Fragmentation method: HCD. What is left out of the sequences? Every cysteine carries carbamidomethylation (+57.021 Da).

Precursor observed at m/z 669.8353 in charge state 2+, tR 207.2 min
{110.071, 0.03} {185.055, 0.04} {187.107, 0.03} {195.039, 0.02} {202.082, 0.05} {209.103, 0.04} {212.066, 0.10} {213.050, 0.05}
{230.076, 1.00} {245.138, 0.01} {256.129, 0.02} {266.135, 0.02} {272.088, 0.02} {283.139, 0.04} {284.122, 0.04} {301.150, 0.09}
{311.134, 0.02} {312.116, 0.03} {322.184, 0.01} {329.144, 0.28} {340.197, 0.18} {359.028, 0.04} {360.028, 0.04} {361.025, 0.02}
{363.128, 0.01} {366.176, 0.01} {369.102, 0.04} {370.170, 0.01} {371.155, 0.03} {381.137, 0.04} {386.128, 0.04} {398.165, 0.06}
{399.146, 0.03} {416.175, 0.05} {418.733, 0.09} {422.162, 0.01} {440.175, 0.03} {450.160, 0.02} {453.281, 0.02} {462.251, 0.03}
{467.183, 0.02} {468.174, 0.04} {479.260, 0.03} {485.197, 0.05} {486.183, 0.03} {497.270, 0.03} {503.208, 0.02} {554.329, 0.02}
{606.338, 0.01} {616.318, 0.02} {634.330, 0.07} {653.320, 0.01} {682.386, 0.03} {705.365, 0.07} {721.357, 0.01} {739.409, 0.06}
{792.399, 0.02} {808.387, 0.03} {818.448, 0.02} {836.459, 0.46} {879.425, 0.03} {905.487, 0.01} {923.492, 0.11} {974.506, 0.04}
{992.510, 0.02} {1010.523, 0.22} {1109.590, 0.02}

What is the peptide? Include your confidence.
DNVSSPGGATIHAL (0.99)

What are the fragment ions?
mz,ion
110.07,imm. H
187.11,internal VS
202.08,a2
209.10,internal HA
212.07,b2-H2O
213.05,b2-NH3
230.08,b2
283.14,internal PGGA
301.15,a3
311.13,b3-H2O
312.12,b3-NH3
322.18,y3-H2O
329.14,b3
340.20,y3
398.17,b4-H2O
399.15,b4-NH3
416.18,b4
418.73,y9²⁺
453.28,y4
462.25,y10²⁺
485.20,b5-H2O
486.18,b5-NH3
497.27,internal PGGATI
503.21,b5
554.33,y5
682.39,y7
739.41,y8
818.45,y9-H2O
836.46,y9
905.49,y10-H2O
923.49,y10
992.51,y11-H2O
1010.52,y11
1109.59,y12